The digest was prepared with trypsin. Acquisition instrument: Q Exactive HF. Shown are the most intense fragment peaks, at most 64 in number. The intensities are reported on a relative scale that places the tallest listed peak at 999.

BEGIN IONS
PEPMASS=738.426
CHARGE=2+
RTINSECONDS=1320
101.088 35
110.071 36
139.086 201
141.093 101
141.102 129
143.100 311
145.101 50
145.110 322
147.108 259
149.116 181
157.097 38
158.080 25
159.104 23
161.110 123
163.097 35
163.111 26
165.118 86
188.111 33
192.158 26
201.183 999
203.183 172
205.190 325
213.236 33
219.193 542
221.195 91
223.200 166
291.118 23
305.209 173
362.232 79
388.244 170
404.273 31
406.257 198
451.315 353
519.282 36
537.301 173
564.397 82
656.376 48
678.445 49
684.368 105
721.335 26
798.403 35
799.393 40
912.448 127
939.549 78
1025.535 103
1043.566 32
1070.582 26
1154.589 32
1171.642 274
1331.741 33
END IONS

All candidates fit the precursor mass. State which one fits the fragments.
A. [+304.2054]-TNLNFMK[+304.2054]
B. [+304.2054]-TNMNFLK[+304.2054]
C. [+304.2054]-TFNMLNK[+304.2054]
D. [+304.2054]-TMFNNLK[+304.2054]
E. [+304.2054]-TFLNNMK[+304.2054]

[+304.2054]-TMFNNLK[+304.2054], listed as D.

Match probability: 99%
Peak identities:
451.315 → y(1)
406.257 → b(1)
537.301 → b(2)
305.209 → whole tag
912.448 → b(5)
684.368 → b(3)
1025.535 → b(6)
564.397 → y(2)
939.549 → y(5)
678.445 → y(3)
656.376 → a(3)
519.282 → b(2)-H2O
798.403 → b(4)
1070.582 → y(6)